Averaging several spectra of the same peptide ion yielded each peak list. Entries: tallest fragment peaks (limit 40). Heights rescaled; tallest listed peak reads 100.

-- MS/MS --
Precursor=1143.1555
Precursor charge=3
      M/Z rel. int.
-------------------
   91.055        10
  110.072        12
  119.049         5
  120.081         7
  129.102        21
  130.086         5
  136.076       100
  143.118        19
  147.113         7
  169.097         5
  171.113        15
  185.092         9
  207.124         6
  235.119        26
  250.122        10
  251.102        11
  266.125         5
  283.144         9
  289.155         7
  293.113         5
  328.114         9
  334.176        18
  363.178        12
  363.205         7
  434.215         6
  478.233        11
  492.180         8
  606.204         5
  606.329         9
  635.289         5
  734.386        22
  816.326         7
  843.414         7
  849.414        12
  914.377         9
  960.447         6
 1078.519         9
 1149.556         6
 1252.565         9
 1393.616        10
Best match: AVYFPHQASNYDPDYDYECATQDGAKDLCK
Confidence: 90%
PTMs: none
Source protein: Outer membrane protein assembly factor BamA (bamA, P0A940)
Residues: 672-701
Organism: Escherichia coli
Residues whose order the peaks leave open: A1-V2, F4-Q7, A8-D12, P13-E18, T21-Q22, G24-A25
Fragment annotation: 110.072 = Imm-H, 120.081 = Imm-F, 129.102 = y1-H2O+, 130.086 = y1-NH3+, 136.076 = Imm-Y, 143.118 = a2+, 147.113 = y1+, 171.113 = b2+, 207.124 = internal PH-CO, 235.119 = internal PH, 250.122 = y2+, 266.125 = internal HQ, 293.113 = internal YE, 328.114 = internal DPD, 334.176 = b3+, 363.178 = internal PHQ, 363.205 = y3+, 434.215 = internal PHQA, 478.233 = y4+, 606.329 = y5+, 635.289 = internal PHQASN, 734.386 = y7+, 843.414 = b7+, 849.414 = y8+, 960.447 = y9-NH3+, 1078.519 = y10+, 1149.556 = y11+, 1252.565 = y12+, 1393.616 = b12+

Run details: The specimen is from Escherichia coli. Tandem mass spectra were obtained by HCD.